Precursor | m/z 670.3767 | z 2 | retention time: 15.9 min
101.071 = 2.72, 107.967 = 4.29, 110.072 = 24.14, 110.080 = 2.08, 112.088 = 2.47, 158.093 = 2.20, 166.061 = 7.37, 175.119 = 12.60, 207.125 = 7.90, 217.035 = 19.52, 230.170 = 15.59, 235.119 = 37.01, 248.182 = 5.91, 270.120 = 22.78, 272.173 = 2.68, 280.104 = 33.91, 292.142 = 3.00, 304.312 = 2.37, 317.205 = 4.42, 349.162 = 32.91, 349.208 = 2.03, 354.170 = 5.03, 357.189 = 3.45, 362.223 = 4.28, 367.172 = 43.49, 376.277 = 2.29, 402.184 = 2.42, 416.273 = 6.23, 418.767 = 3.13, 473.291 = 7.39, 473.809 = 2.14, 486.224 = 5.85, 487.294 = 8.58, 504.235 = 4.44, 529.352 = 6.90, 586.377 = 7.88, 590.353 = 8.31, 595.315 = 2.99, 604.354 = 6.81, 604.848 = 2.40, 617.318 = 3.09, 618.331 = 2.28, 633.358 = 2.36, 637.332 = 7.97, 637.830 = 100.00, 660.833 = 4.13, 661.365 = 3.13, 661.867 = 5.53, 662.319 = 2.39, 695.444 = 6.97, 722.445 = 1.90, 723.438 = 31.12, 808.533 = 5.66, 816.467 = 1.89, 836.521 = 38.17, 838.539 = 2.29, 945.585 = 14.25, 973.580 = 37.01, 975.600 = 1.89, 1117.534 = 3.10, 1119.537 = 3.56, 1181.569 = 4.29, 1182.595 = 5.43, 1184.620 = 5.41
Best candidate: (+229.16)-SVIGHLHPHGG
Probability correct: 99%
PTMs: a TMT 6/10/11-plex tag on the N-terminus
Mass error: +2.2 ppm
Matched intensity: 50%
Bonds covered: 9 of 10
Residues whose order the peaks leave open: none
Ion assignments:
110.072: immonium H
230.170: cleaved tag
270.120: y3
292.142: internal PHG
317.205: b1
349.162: y4-H2O
362.223: b5++
367.172: y4
416.273: b2
418.767: b6++
487.294: b7++
504.235: y5
529.352: b3
586.377: b4
604.354: b9++
617.318: y6
661.365: p-H2O++
661.867: p-NH3++
695.444: a5
723.438: b5
808.533: a6
836.521: b6
945.585: a7
973.580: b7

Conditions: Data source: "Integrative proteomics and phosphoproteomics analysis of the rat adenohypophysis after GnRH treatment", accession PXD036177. The sample derives from Rattus norvegicus. The sample was digested using trypsin. Which instrument and fragmentation? Q Exactive HF and HCD.